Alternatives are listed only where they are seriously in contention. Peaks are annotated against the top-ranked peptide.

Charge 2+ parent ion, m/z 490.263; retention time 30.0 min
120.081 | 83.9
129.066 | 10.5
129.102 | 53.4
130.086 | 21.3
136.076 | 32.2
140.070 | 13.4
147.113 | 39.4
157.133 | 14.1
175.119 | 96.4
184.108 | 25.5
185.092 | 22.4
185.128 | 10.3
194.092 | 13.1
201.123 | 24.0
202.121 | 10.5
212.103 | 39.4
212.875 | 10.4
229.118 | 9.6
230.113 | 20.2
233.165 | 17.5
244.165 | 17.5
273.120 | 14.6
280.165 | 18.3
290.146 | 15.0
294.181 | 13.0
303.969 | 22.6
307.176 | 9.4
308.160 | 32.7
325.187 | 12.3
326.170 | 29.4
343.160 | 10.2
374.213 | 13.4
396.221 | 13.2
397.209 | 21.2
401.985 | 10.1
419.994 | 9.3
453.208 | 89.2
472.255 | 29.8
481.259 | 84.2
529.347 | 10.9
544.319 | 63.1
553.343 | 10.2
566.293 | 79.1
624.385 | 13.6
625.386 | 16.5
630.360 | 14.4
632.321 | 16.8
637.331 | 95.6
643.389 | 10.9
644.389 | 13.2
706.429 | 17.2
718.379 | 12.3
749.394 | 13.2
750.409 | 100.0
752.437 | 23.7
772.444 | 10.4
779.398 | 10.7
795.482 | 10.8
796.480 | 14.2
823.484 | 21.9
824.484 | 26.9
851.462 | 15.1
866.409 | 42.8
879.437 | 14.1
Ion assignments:
136.076	imm(Y)
157.133	internal LA-CO
175.119	y1
185.128	internal LA
202.121	a2
212.103	b2-H2O
230.113	b2
273.120	y2-NH3
290.146	y2
325.187	b3-H2O
326.170	b3-NH3
396.221	b4-H2O
397.209	b4-NH3
453.208	y3
481.259	precursor-H2O^2+
566.293	y4
637.331	y5
750.409	y6
851.462	y7
Best match: QTLAIYDR
Confidence in the match: 99%
Monoisotopic mass: 978.5134 Da | Protein: Large ribosomal subunit protein mL45 (MRPL45, Q9BRJ2) | Position in protein: 220-227 | Residues whose order the peaks leave open: none

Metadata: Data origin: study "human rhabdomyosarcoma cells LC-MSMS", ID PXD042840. Source species: Homo sapiens. Sample details: strain: RD cell line; EV-A71 strain H; material: cells; medium: DMEM with 2% FBS; treatment: EV-A71 infection + Pien Tze Huang; dose: 20 µg/mL Pien Tze Huang; MOI 0.01; time: 24 h. The digestion used trypsin. Fragmentation was carried out by HCD, with Q Exactive HF as the instrument.